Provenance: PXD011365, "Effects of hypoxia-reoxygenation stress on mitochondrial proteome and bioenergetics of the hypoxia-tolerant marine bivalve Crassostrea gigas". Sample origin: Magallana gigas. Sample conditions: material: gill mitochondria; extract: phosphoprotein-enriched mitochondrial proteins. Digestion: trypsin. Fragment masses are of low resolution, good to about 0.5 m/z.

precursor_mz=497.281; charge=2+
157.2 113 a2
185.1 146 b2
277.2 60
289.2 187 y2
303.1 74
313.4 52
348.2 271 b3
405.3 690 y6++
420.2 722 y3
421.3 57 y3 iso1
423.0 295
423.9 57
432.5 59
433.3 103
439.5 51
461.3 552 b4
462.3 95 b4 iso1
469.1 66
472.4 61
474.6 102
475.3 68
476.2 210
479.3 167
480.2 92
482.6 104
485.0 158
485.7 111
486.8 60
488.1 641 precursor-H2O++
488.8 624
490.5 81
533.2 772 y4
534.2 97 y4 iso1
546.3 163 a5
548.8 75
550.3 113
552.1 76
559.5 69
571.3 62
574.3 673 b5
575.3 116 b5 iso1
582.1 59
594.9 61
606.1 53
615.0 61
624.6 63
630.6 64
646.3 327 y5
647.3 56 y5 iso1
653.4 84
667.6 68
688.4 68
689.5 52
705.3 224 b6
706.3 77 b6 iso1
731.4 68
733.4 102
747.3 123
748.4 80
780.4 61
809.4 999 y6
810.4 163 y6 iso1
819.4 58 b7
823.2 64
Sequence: AIYLIMNR
Conf.: 0.99
Share of listed intensity explained: 63%
Bond coverage: 6 of 7
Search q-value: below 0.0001
Observed mass: 992.547 Da